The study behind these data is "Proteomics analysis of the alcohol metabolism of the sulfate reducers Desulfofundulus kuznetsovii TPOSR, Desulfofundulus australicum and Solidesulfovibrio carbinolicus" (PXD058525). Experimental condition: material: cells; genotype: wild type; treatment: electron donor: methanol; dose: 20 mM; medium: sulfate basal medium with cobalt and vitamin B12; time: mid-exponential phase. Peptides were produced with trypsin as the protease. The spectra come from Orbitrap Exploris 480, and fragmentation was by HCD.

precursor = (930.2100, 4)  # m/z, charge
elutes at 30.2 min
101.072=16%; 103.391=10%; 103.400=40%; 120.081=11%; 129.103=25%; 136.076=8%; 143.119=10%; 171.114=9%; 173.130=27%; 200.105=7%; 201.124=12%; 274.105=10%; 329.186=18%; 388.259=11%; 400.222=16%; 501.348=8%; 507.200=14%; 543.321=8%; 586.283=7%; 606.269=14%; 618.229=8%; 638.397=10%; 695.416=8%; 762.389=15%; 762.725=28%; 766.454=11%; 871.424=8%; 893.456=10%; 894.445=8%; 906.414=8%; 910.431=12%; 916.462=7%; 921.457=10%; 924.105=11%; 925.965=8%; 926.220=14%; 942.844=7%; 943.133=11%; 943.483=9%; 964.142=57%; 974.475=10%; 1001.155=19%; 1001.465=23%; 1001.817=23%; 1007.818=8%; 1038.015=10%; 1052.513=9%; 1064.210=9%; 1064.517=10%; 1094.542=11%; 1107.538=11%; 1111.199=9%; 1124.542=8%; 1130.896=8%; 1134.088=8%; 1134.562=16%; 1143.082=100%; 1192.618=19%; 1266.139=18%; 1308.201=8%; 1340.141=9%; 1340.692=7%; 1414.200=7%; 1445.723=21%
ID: SIQAEGIEPDFM(ox)VPLQDTESDRDKLSVNHQFR (0.90)
Mods: oxidation on M12
Elemental formula: C159H249N45O56S
Calculated mass: 3716.7741 Da
Mass error: +9.9 ppm
Matched intensity: 52%
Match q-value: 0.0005
From protein: Peptidase S41 (C3Y92_08040, A0A4V0YQR1)
Residues: 345-376
Observed mass: 3716.811 Da
Fragment ions: 916.462 [y_15 2+]; 1038.015 [y_17 2+]; 1094.542 [y_18 2+]; 1143.082 [y_19 2+]; 762.389 [y_19 3+]; 1192.618 [y_20 2+]; 1266.139 [y_21 2+]; 893.456 [y_22 3+]; 1445.723 [y_24 2+]; 964.142 [y_24 3+]; 201.124 [b_2]; 329.186 [b_3]; 400.222 [b_4]; 586.283 [b_6]; 1134.088 [y_19-H2O 2+]; 1134.562 [y_19-NH3 2+]; 173.130 [a_2]; 925.965 [prec-NH3 4+]; 507.200 [internal PDFM(ox)]; 606.269 [internal PDFM(ox)V]; 101.072 [immonium Q]; 120.081 [immonium F]; 762.725 [y_19 3+ M+1]; 926.220 [prec-NH3 4+ M+1]